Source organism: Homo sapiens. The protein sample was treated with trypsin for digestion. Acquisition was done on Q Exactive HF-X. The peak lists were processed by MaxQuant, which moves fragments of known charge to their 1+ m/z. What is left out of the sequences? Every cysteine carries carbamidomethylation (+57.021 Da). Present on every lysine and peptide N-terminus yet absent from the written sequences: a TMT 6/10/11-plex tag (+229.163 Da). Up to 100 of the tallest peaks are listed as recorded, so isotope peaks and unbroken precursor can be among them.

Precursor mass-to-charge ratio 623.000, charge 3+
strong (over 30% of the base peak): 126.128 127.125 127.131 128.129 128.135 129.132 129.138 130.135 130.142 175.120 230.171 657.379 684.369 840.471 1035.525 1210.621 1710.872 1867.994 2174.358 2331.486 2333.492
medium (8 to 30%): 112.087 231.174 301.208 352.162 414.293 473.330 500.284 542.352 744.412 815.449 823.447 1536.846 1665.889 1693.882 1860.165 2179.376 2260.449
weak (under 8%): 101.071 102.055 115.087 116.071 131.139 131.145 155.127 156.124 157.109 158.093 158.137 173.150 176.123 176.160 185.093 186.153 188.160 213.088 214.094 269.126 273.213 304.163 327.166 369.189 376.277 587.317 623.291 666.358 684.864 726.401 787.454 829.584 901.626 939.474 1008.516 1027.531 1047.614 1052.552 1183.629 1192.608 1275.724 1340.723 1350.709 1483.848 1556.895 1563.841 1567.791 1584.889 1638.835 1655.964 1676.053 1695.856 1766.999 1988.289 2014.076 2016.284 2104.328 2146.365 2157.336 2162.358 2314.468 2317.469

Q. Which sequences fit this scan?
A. ALQDSAPDRPSPVER (confidence 0.99)

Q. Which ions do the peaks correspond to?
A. 129.132 reporter, 127.131 reporter, 128.129 reporter, 127.125 reporter, 130.142 reporter, 126.128 reporter, 230.171 tag ion, 1210.621 y11, 130.135 reporter, 129.138 reporter, 175.120 y1, 657.379 b4, 684.369 y6, 128.135 reporter, 840.471 y7, 1035.525 y9-NH3, 301.208 b1, 542.352 b3, 744.412 b5, 815.449 b6, 414.293 b2, 112.087 immonium R-NH3, 231.174 tag ion+i, 500.284 y4, 823.447 y7-NH3, 1027.531 b8, 273.213 a1, 1563.841 b13, 158.093 y1-NH3, 1183.629 b9, 726.401 b5-H2O, 102.055 immonium E, 176.123 y1+i, 787.454 a6, 131.145 reporter, 1052.552 y9, 131.139 reporter, 666.358 y6-H2O, 587.317 y5, 1192.608 y11-H2O, 101.071 immonium Q, 157.109 y1-H2O, 304.163 y2, 369.189 int(PDR)